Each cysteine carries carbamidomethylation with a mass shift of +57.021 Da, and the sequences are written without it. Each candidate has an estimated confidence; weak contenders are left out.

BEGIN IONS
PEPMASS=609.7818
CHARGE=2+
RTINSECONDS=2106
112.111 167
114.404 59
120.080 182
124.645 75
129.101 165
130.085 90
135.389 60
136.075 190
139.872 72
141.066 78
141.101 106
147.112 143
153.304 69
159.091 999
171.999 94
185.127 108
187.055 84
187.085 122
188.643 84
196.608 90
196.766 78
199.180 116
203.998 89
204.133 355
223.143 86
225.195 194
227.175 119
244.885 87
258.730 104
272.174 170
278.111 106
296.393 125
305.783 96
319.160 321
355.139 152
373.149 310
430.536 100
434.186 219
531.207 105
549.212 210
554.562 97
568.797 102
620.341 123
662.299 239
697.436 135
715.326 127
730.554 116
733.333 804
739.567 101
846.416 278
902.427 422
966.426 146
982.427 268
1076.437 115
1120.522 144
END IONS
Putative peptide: ADWIAIDDN[Deamidated]GK (prob. 99%)
PTMs: deamidation on N9
Intensity explained: 49%
Bonds covered: 8 of 10
Stretches of unproven order: A1-W3
What each peak is: 129.101 -> y1-H2O, 130.085 -> y1-NH3, 147.112 -> y1, 159.091 -> imm. W, 185.127 -> internal IA, 204.133 -> y2, 319.160 -> y3, 355.139 -> b3-H2O, 373.149 -> b3, 434.186 -> y4, 531.207 -> y5-H2O, 549.212 -> y5, 662.299 -> y6, 715.326 -> y7-H2O, 733.333 -> y7, 846.416 -> y8

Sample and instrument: The material is from Flavobacterium johnsoniae UW101. Recorded for this sample: strain: UW101; material: soluble fraction; extract: SDS-PAGE gel bands, trypsin digest. Enzyme: trypsin. Acquired on Orbitrap Fusion Lumos.